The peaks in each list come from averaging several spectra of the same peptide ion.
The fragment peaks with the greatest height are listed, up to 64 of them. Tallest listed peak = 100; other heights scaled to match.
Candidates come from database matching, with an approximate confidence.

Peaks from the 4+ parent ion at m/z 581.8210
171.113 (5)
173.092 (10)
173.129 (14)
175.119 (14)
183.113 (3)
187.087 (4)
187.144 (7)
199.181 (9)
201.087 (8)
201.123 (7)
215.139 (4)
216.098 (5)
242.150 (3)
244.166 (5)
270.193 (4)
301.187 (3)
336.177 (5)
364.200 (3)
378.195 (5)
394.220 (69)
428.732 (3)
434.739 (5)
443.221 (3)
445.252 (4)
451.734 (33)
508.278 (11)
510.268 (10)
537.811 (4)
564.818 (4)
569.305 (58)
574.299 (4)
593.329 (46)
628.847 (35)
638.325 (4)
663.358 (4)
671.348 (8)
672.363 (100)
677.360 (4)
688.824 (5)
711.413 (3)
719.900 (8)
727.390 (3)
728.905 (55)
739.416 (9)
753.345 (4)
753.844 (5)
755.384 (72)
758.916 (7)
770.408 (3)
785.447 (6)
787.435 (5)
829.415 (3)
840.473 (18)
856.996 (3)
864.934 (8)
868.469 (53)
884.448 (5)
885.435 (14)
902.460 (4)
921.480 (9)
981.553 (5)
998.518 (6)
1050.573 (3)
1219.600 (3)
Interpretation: RLPSDWLLSAGLIN[Deamidated]GRNVWR
Posterior probability: 99%
Elemental formula: C105H166N32O28; Organism: Escherichia coli; Order not fixed by the main ion series: R1-L2, P3-D5, G15-W19
Fragment matches:
171.113 (5) int GL
173.092 (10) unassigned
173.129 (14) int LS-CO
175.119 (14) y1
183.113 (3) int LS-H2O
187.087 (4) unassigned
187.144 (7) unassigned
199.181 (9) unassigned
201.087 (8) unassigned
201.123 (7) int LS
215.139 (4) unassigned
216.098 (5) int SAG
242.150 (3) int AGL
244.166 (5) unassigned
270.193 (4) b2
301.187 (3) unassigned
336.177 (5) unassigned
364.200 (3) unassigned
378.195 (5) b6++
394.220 (69) y6++
428.732 (3) unassigned
434.739 (5) b7++
443.221 (3) y7-NH3++
445.252 (4) unassigned
451.734 (33) y7++
508.278 (11) y8++
510.268 (10) unassigned
537.811 (4) unassigned
564.818 (4) y9++
569.305 (58) b5
574.299 (4) unassigned
593.329 (46) y10++
628.847 (35) y11++
638.325 (4) unassigned
663.358 (4) y12-H2O++
671.348 (8) unassigned
672.363 (100) y12++
677.360 (4) unassigned
688.824 (5) unassigned
711.413 (3) unassigned
719.900 (8) y13-H2O++
727.390 (3) a6
728.905 (55) y13++
739.416 (9) unassigned
753.345 (4) unassigned
753.844 (5) unassigned
755.384 (72) b6
758.916 (7) unassigned
770.408 (3) y6-NH3
785.447 (6) y14++
787.435 (5) y6
829.415 (3) unassigned
840.473 (18) a7
856.996 (3) unassigned
864.934 (8) unassigned
868.469 (53) b7
884.448 (5) unassigned
885.435 (14) y7-NH3
902.460 (4) y7
921.480 (9) unassigned
981.553 (5) b8
998.518 (6) y8-NH3
1050.573 (3) b9-H2O
1219.600 (3) unassigned

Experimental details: The origin of the sample is Escherichia coli. Spectra were acquired by HCD fragmentation.